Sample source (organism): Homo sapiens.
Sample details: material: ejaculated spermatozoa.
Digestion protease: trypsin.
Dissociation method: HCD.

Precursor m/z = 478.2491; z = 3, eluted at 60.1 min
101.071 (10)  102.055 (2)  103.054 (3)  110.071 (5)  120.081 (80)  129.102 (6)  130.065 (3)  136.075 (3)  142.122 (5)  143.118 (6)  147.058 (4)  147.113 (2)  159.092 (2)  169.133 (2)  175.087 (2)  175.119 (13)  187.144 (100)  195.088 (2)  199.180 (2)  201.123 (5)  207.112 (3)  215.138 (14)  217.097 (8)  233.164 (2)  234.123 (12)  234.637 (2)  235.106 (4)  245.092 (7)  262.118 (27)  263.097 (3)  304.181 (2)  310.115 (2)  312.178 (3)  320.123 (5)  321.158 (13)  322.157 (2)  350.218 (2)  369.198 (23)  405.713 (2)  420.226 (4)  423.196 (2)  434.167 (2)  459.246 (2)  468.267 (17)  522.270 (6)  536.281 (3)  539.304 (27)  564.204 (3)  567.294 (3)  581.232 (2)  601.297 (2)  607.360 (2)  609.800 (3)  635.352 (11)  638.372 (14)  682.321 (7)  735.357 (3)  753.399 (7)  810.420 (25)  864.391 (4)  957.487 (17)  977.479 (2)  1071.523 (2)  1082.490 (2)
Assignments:
| m/z | ion |
|---|---|
| 175.119 | y1 |
| 312.178 | y2 |
| 369.198 | y3 |
| 468.267 | y4 |
| 234.637 | y4^2 |
| 539.304 | y5 |
| 638.372 | y6 |
| 753.399 | y7 |
| 810.420 | y8 |
| 405.713 | y8^2 |
| 957.487 | y9 |
| 1071.523 | y10 |
| 609.800 | y11^2 |
| 215.138 | b2 |
| 187.144 | a2 |
| 195.088 | GH internal |
| 234.123 | FN-CO internal |
| 262.118 | FN internal |
| 320.123 | FGD internal |
| 434.167 | NFGD internal |
| 522.270 | IFNF internal |
| 110.071 | imm H |
| 120.081 | imm F |
Sequence: TIFNFGDVAVGHR - very strong
Mods: none; Chemical formula: C65H97N19O18; Theoretical neutral mass: 1431.7259 Da; Bonds covered: 11 of 12; Order not fixed by the main ion series: T1-I2